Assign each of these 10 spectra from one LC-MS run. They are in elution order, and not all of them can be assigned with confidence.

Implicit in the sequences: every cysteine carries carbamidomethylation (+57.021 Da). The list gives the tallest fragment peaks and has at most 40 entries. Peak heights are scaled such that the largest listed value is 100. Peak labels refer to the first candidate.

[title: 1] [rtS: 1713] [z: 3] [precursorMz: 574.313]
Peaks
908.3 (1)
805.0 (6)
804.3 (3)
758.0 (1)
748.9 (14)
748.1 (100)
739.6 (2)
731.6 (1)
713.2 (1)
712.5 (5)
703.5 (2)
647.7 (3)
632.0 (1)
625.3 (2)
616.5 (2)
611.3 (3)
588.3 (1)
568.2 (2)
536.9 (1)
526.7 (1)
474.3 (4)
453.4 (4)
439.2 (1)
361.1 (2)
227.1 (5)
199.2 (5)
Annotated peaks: y_11++ 647.7 | y_12++ 712.5 | y_13++ 748.1 | y_14++ 804.3 | b_2 227.1 | b_8++ 453.4 | a_2 199.2
Matches:
- LLAENQHVLDELQAK: near certain
Modifications: none
Taxon: Eubacterium limosum

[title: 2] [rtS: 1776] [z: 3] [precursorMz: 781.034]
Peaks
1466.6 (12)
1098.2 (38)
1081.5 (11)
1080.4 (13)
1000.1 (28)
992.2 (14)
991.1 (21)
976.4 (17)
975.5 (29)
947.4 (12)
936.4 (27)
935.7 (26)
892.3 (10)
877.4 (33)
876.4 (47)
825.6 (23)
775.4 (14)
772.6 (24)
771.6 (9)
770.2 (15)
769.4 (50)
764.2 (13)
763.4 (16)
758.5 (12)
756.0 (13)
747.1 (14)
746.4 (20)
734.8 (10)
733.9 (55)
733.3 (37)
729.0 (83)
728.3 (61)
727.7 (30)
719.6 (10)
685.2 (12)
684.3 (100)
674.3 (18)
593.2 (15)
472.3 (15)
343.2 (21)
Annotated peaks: y_3 343.2 | y_4 472.3 | y_6 674.3 | y_7 775.4 | y_8 876.4 | y_9 975.5 | b_5 593.2 | b_10 1080.4 | b_13++ 684.3 | b_14++ 733.3 | b_17++ 892.3 | b_18++ 935.7 | b_19++ 1000.1 | b_21++ 1098.2 | b_16-H2O++ 825.6 | b_19-H2O++ 991.1 | y_8 isotope 877.4 | y_9 isotope 976.4 | b_10 isotope 1081.5
Matches:
- CVGYISEDGVTNAVTTDSEPVK: very likely
Modifications: only the fixed ones
Taxon: Eubacterium limosum

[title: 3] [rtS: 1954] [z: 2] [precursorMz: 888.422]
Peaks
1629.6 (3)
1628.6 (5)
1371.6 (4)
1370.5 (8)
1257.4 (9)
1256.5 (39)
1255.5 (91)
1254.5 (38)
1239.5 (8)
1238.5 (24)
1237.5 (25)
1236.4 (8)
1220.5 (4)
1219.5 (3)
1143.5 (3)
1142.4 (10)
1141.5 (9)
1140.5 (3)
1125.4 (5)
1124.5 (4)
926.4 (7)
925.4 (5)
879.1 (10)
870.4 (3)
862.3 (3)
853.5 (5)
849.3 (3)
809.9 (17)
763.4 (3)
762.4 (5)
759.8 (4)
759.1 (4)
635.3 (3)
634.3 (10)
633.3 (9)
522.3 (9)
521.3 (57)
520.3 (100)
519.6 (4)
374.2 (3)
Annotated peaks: y_14 1628.6 | b_10 1141.5 | y_11-H2O 1220.5 | b_4-H2O 520.3 | b_10-NH3 1124.5 | b_11-H2O 1254.5 | b_11-NH3 1255.5 | b_12-NH3 1370.5 | precursor-H2O++ 879.1 | b_11-NH3 isotope 1256.5 | b_12-NH3 isotope 1371.6
Matches:
- M[Oxidation]FKDAFKEAGMDIEK: likely

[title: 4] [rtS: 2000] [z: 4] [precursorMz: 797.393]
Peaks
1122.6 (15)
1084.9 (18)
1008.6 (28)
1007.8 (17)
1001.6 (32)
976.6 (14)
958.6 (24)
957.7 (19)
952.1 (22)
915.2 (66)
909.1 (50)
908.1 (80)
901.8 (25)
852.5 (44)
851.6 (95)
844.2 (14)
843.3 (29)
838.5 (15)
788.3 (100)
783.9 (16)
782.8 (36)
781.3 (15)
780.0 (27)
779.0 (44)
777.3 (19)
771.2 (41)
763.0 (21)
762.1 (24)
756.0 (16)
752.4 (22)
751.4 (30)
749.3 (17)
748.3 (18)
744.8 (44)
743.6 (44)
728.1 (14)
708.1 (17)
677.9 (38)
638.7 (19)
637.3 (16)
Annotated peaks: y_13++ 751.4 | y_15++ 851.6 | y_16++ 908.1 | y_17++ 957.7 | y_24+++ 915.2 | b_7 788.3 | b_11++ 637.3 | b_13++ 743.6 | b_15++ 843.3 | b_17++ 958.6
Matches:
- ADEEDDIRVETVLVTDDVVSSENIPDRR: very likely
Modifications: none

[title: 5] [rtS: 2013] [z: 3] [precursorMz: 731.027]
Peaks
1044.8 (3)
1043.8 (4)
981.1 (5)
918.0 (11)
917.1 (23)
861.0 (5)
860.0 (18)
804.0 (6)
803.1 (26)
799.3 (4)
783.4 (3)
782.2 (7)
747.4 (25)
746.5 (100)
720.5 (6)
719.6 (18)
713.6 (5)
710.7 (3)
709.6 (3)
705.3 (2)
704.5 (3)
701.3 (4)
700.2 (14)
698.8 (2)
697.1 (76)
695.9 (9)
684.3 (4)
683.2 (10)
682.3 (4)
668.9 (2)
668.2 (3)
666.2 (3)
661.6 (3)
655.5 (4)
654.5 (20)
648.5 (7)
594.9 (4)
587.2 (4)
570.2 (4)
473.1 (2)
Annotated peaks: y_11++ 594.9 | y_13++ 697.1 | y_15++ 803.1 | y_16++ 860.0 | y_17++ 917.1 | y_18++ 981.1 | y_18+++ 654.5 | b_4 473.1 | b_5 587.2 | b_6 700.2 | b_7 799.3 | b_5-NH3 570.2 | b_6-H2O 682.3 | b_6-NH3 683.2 | y_7 or y_14++ 746.5 | b_6-NH3 isotope 684.3 | b_6 isotope 701.3
Matches:
- DDQNNIVGFDVDLATEAAKR: very likely
Modifications: none

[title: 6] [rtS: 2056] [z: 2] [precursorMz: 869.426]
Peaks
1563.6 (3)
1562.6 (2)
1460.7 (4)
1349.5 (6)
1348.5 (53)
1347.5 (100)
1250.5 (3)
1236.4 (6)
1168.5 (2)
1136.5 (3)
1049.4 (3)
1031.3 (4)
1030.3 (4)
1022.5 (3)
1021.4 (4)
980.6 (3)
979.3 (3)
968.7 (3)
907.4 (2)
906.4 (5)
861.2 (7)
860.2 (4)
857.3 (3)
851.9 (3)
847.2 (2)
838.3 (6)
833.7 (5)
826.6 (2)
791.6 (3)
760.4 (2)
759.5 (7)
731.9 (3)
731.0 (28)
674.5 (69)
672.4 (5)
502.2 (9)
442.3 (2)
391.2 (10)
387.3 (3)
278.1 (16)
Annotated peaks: y_3 387.3 | y_4 502.2 | y_6 672.4 | y_7 759.5 | y_8 906.4 | y_9 1021.4 | y_10 1136.5 | y_11 1250.5 | y_12 1347.5 | y_12++ 674.5 | y_13 1460.7 | y_13++ 731.0 | b_2 278.1 | b_3 391.2 | b_8 979.3 | b_11 1236.4 | b_14 1563.6 | b_9-NH3 1049.4 | y_7 isotope 760.4 | y_8 isotope 907.4 | y_9 isotope 1022.5 | y_12 isotope 1348.5
Matches:
- YNIPNDDFSGIDVLR: near certain
Modifications: none
Taxon: Eubacterium limosum

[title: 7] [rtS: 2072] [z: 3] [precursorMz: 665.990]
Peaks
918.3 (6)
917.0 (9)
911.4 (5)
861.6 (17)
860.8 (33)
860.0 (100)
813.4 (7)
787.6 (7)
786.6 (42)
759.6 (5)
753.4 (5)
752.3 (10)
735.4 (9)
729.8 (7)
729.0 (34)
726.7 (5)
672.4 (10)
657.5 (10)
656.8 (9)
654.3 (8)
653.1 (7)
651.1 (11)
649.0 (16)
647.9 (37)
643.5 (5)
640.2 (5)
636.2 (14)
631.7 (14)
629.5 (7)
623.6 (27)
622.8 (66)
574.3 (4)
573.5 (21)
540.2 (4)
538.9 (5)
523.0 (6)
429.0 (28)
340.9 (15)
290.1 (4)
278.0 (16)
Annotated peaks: y_2 290.1 | y_7 813.4 | y_10++ 573.5 | y_11++ 622.8 | y_12++ 672.4 | y_13++ 729.0 | y_14++ 786.6 | y_15++ 860.0 | y_16++ 917.0 | b_2 278.0 | b_4 540.2 | b_5 653.1 | b_6 752.3 | b_16++ 911.4 | b_5-NH3 636.2 | b_6 isotope 753.4
Matches:
- YNFDLVVNFAAESHVDR: near certain
Modifications: none
Taxon: Eubacterium limosum

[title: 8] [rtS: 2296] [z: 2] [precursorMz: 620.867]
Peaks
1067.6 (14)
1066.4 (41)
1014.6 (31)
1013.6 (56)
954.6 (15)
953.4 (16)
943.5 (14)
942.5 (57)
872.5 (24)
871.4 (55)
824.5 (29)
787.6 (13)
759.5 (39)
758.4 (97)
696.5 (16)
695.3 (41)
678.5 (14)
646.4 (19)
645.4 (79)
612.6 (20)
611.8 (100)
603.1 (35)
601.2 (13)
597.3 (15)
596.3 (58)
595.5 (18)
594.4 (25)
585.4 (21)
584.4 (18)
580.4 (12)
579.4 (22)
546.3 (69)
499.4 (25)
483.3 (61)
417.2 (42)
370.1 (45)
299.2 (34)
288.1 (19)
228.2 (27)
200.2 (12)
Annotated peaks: y_2 288.1 | y_3 417.2 | y_4 546.3 | y_5 645.4 | y_6 758.4 | y_7 871.4 | y_8 942.5 | y_9 1013.6 | b_2 228.2 | b_3 299.2 | b_4 370.1 | b_5 483.3 | b_6 596.3 | b_7 695.3 | b_8 824.5 | b_9 953.4 | b_10 1066.4 | b_6-NH3 579.4 | a_2 200.2 | precursor-H2O++ 611.8 | b_6 isotope 597.3 | y_5 isotope 646.4 | b_7 isotope 696.5 | y_6 isotope 759.5 | y_7 isotope 872.5 | y_8 isotope 943.5 | y_9 isotope 1014.6 | b_10 isotope 1067.6
Matches:
- NLAAILVEELR: near certain
Modifications: none
Taxon: Eubacterium limosum

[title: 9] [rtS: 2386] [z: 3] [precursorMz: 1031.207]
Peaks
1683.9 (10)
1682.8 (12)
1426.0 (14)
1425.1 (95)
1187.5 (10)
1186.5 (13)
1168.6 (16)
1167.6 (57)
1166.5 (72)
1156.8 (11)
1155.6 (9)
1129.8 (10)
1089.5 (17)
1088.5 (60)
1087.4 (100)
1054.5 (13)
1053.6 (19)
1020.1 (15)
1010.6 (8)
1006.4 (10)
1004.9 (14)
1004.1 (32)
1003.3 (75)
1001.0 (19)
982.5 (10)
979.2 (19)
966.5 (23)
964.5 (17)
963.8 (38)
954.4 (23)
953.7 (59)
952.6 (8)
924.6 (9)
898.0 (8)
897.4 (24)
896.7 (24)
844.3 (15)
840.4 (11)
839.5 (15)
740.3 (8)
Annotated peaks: y_10 1087.4 | y_11 1186.5 | y_17++ 963.8 | y_18++ 1020.1 | y_21++ 1155.6 | b_10 982.5 | b_11 1053.6 | b_12 1166.5 | b_17++ 897.4 | b_18++ 953.7 | b_19++ 1003.3 | b_27++ 1425.1 | y_17-H2O++ or a_10 954.4 | b_11 isotope 1054.5 | y_10 isotope 1088.5 | b_12 isotope 1167.6 | y_11 isotope 1187.5
Matches:
- VAVLQGDVAEALPDWEVIVGPTEAM[Oxidation]QIPK: toss-up

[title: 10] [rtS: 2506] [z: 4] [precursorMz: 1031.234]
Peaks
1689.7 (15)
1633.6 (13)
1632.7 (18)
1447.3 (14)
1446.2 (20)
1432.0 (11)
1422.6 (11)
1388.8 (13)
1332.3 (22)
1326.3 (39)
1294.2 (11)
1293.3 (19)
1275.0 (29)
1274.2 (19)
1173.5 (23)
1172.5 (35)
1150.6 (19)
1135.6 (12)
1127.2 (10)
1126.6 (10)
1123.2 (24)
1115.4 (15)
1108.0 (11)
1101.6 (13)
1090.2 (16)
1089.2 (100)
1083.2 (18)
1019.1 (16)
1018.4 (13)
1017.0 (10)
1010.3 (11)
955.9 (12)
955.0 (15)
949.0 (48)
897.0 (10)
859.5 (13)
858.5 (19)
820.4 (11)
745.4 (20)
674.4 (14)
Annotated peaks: y_6 674.4 | y_7 745.4 | y_8 858.5 | y_21++ 1126.6 | y_29+++ 1101.6 | b_8 820.4 | b_19++ 1123.2 | b_20++ 1172.5 | b_22++ 1275.0 | b_23++ 1332.3 | b_24++ 1388.8 | b_25++ 1446.2 | b_29++ 1632.7 | b_30++ 1689.7 | y_8 isotope 859.5
Matches:
- IGTNATYVPFEYRDENNEMVGFDIDMGNAIAEELGVK: very likely
Modifications: none
Taxon: Eubacterium limosum

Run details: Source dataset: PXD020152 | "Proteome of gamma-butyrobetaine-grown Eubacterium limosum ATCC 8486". The sample material stems from Eubacterium limosum. Conditions of this sample: strain: ATCC 8486; genome: CP019962.1; material: cells; treatment: gamma-butyrobetaine as growth substrate; dose: 50 mM; medium: defined anaerobic low salt medium. Protease used: trypsin. Measured on Orbitrap Fusion. Fragment masses are of low resolution, good to about 0.5 m/z.